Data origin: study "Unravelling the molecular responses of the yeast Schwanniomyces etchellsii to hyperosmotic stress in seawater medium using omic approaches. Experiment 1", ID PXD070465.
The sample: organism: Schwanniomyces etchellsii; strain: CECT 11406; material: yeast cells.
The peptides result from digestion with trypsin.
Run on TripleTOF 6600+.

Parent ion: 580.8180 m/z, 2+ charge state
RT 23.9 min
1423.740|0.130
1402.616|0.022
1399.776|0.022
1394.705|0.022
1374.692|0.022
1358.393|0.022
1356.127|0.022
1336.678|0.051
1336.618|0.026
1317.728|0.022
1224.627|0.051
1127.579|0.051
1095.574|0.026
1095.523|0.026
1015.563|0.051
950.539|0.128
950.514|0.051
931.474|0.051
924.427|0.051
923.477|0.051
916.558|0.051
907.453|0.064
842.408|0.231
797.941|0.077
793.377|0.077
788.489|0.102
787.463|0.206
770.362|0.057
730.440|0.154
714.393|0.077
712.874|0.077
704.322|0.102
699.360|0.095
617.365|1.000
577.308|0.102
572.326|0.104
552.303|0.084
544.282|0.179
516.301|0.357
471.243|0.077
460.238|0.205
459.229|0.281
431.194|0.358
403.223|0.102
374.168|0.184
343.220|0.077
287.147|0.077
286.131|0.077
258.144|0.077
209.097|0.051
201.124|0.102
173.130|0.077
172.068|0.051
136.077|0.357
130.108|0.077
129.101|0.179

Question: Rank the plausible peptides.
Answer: [Gln->pyro-Glu]-QVYGITLQQK (prob. 99%)

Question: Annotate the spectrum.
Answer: y1-H2O at 129.101, imm(Y) at 136.077, y2-NH3 at 258.144, b3 at 374.168, y3 at 403.223, b4 at 431.194, y9-H2O++ at 516.301, b5 at 544.282, y5 at 617.365, y6 at 730.440, y7 at 787.463, y8 at 950.539

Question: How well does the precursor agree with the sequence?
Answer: Calculated m/z: 580.8191; error: -2.0 ppm.

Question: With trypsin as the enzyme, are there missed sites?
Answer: Missed sites: 0.